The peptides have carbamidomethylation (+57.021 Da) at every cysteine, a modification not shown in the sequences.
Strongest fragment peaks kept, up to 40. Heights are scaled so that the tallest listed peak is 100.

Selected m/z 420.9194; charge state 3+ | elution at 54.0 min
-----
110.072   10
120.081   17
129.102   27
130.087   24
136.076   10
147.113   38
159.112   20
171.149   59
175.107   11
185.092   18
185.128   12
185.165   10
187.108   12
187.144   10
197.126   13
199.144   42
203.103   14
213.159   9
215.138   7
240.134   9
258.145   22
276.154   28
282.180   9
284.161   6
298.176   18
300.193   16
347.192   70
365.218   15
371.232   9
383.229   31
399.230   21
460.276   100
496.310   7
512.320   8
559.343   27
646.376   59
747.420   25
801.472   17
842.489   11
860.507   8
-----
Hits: {"VVTTLTSVLAEK": "firm"}
Modifications: none
Bond coverage: 10 of 11
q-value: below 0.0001
Observed mass: 1259.736 Da
Explained peaks: y1-H2O at 129.102 | y1-NH3 at 130.087 | y1 at 147.113 | internal-SV-CO at 159.112 | a2 at 171.149 | internal-TT-CO at 175.107 | internal-TT-H2O at 185.092 | internal-LA at 185.128 | internal-VL-CO at 185.165 | internal-SV at 187.108 | internal-TL-CO at 187.144 | internal-TL-H2O at 197.126 | b2 at 199.144 | internal-TT at 203.103 | internal-VL at 213.159 | internal-TL at 215.138 | y2-H2O at 258.145 | y2 at 276.154 | b3-H2O at 282.180 | b3 at 300.193 | y3 at 347.192 | b4-H2O at 383.229 | y4 at 460.276 | b5-H2O at 496.310 | y5 at 559.343 | y6 at 646.376 | y7 at 747.420 | b8 at 801.472 | y8-H2O at 842.489 | y8 at 860.507

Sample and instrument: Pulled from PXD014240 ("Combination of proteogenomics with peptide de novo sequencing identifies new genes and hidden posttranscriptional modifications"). The material is from Sordaria macrospora. The sample: strain: R19027 (wild type); genotype: wild type; genome: PRJNA391581; material: mycelium; time: 7 days; medium: BMM liquid medium; method: trypsin digestion, pH 8. The protease here was trypsin.